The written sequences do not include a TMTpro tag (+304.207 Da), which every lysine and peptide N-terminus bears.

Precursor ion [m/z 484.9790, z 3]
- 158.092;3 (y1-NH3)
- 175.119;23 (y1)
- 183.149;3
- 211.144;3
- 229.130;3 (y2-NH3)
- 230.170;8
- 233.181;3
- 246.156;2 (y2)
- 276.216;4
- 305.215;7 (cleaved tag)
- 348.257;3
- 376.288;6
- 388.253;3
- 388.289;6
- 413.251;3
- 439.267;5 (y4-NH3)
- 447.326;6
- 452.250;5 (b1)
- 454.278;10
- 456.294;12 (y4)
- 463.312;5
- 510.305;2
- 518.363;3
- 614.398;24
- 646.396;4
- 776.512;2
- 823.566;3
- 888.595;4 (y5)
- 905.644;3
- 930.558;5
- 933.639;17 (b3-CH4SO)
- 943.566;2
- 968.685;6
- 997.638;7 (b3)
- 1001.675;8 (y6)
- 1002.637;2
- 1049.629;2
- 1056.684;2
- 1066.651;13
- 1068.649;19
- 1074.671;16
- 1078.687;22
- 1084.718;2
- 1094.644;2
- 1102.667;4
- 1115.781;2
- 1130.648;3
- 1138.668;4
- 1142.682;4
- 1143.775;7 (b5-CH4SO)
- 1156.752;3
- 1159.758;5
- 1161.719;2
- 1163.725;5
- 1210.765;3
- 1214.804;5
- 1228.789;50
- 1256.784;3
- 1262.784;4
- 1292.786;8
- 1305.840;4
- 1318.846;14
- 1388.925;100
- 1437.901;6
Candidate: M(+15.99)LKPLAR
How sure: 0.90
Modified residues: oxidation on M1
Elemental formula: C53[13C]14H119N13[15N]4O15S
Precursor error: +0.6 ppm
Matched intensity: 19%

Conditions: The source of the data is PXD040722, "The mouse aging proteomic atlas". The material is from Mus musculus. Sample conditions: strain: C57BL/6J; genotype: wild type; mixed in run: ages 6, 15, 24 and 30 months. Digestion enzyme: trypsin. Acquisition was done on Orbitrap Fusion Lumos.